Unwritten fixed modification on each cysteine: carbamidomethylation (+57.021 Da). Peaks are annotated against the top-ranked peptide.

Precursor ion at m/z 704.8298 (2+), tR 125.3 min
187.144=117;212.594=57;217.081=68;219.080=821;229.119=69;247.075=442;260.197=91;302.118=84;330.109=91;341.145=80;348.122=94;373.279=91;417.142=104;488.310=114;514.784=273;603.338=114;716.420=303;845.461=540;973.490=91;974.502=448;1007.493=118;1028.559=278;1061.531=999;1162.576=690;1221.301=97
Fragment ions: 217.081 -> int(SE) | 219.080 -> a2+ | 229.119 -> int(LD) | 247.075 -> b2+ | 260.197 -> y2+ | 330.109 -> b3-H2O+ | 348.122 -> b3+ | 373.279 -> y3+ | 417.142 -> b4-H2O+ | 488.310 -> y4+ | 603.338 -> y5+ | 716.420 -> y6+ | 845.461 -> y7+ | 974.502 -> y8+ | 1061.531 -> y9+ | 1162.576 -> y10+
Peptide call: DMTSEQ[Deamidated]LDDILK
Conf.: 99%
Alternative assignments: n/a
Chemical formula: C58H97N13O25S | Explained intensity: 81% | Protein: Sodium/potassium-transporting ATPase subunit alpha-1 (ATP1A1, P05023) | Residues: 672-683 | Taxon: Homo sapiens | Neutral mass: 1407.645 Da | Order not shown by the fragments: D1-M2, L11-K12

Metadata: Organism(s): Homo sapiens. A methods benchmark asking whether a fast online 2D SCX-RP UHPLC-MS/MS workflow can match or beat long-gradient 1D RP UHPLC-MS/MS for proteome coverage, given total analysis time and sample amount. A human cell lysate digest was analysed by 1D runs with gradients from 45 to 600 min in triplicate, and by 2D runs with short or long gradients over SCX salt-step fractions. Recorded for this sample: run type: fraction series; material: cell lysate tryptic digest; method: 2D SCX-RP UHPLC-MS/MS, long gradients; fraction: SCX 10 mM salt step. Digestion enzyme: trypsin. Note that fragmentation was by HCD.